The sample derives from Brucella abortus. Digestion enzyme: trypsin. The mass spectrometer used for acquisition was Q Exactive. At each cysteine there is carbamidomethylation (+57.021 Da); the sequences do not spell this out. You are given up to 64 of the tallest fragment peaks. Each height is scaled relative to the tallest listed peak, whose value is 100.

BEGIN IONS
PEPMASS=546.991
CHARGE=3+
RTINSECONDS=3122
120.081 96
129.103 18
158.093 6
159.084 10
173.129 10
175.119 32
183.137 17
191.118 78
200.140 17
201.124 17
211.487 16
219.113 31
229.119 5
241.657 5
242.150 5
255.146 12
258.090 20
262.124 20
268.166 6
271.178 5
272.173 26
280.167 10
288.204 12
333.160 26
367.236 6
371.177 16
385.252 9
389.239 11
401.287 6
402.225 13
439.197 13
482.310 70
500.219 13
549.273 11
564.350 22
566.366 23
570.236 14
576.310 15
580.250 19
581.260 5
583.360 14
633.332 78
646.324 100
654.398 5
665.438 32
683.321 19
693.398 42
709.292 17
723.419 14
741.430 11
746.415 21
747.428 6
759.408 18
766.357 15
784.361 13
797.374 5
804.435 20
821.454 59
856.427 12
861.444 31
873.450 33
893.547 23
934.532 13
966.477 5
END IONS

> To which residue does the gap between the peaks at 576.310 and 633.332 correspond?
The difference is 57.022, which corresponds to glycine (G), residue mass 57.021.

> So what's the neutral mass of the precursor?
Mass (neutral) 1637.951 Da, computed as (m/z − 1.00728) × 3.

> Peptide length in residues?
It contains 16 residues.

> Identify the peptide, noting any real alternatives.
GLKPVAVIDIGSNSIR
Confidence in the match: 0.99

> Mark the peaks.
{"y1-NH3": 158.093, "y1": 175.119, "PVA internal": 268.166, "y2-NH3": 271.178, "y2": 288.204, "PVAV internal": 367.236, "b6": 566.366, "y5": 576.310, "y6": 633.332, "b7": 665.438, "y7": 746.415, "y8": 861.444, "b9": 893.547}

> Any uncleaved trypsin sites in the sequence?
Missed sites: 0.